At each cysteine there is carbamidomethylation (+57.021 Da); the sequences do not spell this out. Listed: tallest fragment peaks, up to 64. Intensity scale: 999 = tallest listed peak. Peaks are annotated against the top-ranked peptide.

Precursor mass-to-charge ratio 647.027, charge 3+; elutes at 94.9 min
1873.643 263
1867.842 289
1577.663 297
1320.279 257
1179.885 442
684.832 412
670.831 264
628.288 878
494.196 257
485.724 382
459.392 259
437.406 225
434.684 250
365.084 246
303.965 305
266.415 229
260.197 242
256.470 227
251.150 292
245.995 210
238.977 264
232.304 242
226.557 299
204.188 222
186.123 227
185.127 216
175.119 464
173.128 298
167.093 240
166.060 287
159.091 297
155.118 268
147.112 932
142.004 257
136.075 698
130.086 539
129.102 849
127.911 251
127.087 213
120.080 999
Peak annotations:
mz,ion
147.112,y1 +K
260.197,y2 +L
155.118,b1 +(+26.02)-K
485.724,b9^2+
628.288,b12^2+ +VAD
684.832,b13^2+ +L
129.102,y1-H2O
130.086,y1-NH3
Candidate sequences:
* (+26.02)-KGTM(+15.99)TTGHNVADLVVILK, 0.35

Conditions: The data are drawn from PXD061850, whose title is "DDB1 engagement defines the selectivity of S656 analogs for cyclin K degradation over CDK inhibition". Sampled organism(s): Homo sapiens. Sample conditions: strain: OCI-AML5; material: cells. The digesting enzyme was trypsin. Which instrument and fragmentation? Q Exactive HF and HCD.